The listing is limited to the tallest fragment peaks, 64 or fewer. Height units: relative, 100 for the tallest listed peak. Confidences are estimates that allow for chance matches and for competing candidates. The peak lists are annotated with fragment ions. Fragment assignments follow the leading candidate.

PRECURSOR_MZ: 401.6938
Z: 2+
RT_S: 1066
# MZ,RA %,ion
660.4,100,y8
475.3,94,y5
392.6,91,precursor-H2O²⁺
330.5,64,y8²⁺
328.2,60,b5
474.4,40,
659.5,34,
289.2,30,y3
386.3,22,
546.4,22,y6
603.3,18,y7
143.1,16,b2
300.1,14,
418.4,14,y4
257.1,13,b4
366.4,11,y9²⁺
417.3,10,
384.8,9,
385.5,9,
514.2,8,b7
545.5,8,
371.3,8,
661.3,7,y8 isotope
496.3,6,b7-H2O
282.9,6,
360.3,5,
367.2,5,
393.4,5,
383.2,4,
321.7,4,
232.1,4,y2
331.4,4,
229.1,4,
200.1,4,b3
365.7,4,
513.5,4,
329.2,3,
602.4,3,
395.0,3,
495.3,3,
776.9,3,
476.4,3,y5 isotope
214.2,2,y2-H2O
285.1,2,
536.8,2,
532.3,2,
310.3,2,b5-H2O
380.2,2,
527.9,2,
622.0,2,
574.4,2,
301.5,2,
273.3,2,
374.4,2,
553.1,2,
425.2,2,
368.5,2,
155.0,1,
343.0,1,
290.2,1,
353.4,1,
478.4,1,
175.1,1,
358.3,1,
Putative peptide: AAGGAGEGGR
Est. probability: 99%
Modifications: none | Calculated monoisotopic mass: 801.3729 Da | Precursor mass error: +0.1 ppm | Intensity explained: 70% | Cleavages seen: 8 of 9 | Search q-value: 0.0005 | Taxon: Nephila pilipes | Cleavage: one end was not made by the enzyme | Stretches of unproven order: G9-R10

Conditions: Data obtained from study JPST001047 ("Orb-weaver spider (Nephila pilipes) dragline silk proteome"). The analysed material came from Nephila pilipes. Experimental condition: material: dragline silk. Proteolytic enzyme: trypsin. Measured on LTQ Orbitrap. Fragment m/z values are accurate only to about 0.5.